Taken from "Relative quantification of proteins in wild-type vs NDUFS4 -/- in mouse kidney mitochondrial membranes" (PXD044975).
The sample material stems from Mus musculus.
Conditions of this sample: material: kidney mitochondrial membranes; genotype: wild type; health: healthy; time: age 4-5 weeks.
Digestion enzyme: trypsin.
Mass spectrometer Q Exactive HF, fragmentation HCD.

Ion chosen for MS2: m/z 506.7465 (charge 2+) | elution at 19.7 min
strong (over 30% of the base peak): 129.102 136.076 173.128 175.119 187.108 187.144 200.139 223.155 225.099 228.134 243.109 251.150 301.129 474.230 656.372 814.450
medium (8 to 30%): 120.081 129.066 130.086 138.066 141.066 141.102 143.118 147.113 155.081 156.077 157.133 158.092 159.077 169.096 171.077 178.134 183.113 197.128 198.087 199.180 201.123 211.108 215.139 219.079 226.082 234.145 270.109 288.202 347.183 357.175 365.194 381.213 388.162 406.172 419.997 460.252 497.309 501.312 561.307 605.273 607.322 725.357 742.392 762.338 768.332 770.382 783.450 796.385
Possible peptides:
- HLNLEYHS 90%
PTMs: none; Elemental formula: C45H65N13O14; Theoretical neutral mass: 1011.4774 Da; Mass error: +1.0 ppm; Source protein: Isocitrate dehydrogenase [NAD] subunit, mitochondrial (Idh3b, Q91VA7); Residues: 334-341; Protein's organism: Mus musculus; Precursor neutral mass: 1011.478 Da; Order not fixed by the main ion series: H1-L2, L4-E5, H7-S8
Peak annotations: 243.109 -> y2 | 406.172 -> y3 | 762.338 -> y6 | 251.150 -> b2 | 365.194 -> b3 | 607.322 -> b5 | 770.382 -> b6 | 225.099 -> y2-H2O | 388.162 -> y3-H2O | 347.183 -> b3-H2O | 223.155 -> a2 | 742.392 -> a6 | 357.175 -> int(NLE) | 136.076 -> imm(Y)